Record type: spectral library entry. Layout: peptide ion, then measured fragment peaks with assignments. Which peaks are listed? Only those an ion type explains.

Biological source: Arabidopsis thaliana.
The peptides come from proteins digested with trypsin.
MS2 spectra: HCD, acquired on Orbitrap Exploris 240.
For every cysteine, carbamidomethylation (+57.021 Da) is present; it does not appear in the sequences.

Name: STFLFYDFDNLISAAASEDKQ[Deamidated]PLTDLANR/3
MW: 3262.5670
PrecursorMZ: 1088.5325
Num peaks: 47
120.081 100 immonium F
136.077 15 immonium Y
161.093 5 a2+
171.078 6 b2-H2O+
175.119 13 y1+
189.088 8 b2+
228.136 6 internal-NL
233.165 22 internal-FL-CO
249.125 5 internal-TF
261.161 19 internal-FL
270.110 4 internal-ASE-H2O
288.120 30 internal-ASE
318.146 99 b3-H2O+
336.158 36 b3+
360.199 5 y3+
362.207 5 internal-TFL
408.232 8 internal-FLF
421.249 6 a4+
426.172 4 internal-FYD
431.236 7 b4-H2O+
449.241 25 b4+
473.286 17 y4+
539.253 4 internal-LFYD
578.302 7 b5-H2O+
588.313 6 y5+
596.308 7 b5+
689.374 3 y6+
894.459 18 y17++
899.502 36 y8+
950.986 17 y18++
1007.532 6 y19++
1028.535 9 y9+
1064.552 10 y20++
1122.075 10 y21++
1156.648 9 y10+
1195.606 21 y22++
1253.120 32 y23++
1271.670 5 y11+
1325.648 4 y24-H2O++
1334.662 36 y24++
1400.691 5 y12+
1408.198 31 y25++
1464.747 5 y26++
1487.754 10 y13+
1629.833 6 y15+
1700.854 6 y16+
1787.904 16 y17+
Confidence: almost certain